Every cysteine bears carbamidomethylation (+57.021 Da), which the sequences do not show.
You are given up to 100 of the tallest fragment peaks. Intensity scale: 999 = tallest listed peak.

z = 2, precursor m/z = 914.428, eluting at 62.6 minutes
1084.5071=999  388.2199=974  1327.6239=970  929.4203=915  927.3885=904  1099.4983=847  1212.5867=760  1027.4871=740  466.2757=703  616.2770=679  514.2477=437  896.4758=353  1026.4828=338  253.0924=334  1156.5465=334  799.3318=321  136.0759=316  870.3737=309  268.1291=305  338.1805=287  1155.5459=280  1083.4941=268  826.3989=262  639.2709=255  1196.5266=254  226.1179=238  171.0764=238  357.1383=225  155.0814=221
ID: SLYHDITGDTSGDYRK
Probability: 90%
Matched intensity: 32%
Cleavages seen: 5 of 15
Species: Mus musculus
Order taken from the database: S1-H4, T7-D9, T10-D13, Y14-K16
Annotated peaks: 466.28 y3, 826.40 y7, 1099.50 y10, 1212.59 y11, 1327.62 y12, 616.28 b5, 136.08 imm Y

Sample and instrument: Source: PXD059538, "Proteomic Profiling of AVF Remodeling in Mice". The sample material stems from Mus musculus. Experimental condition: material: inferior vena cava tissue; time: postoperative day 7. The enzyme used for digestion was trypsin. Instrument = Q Exactive HF.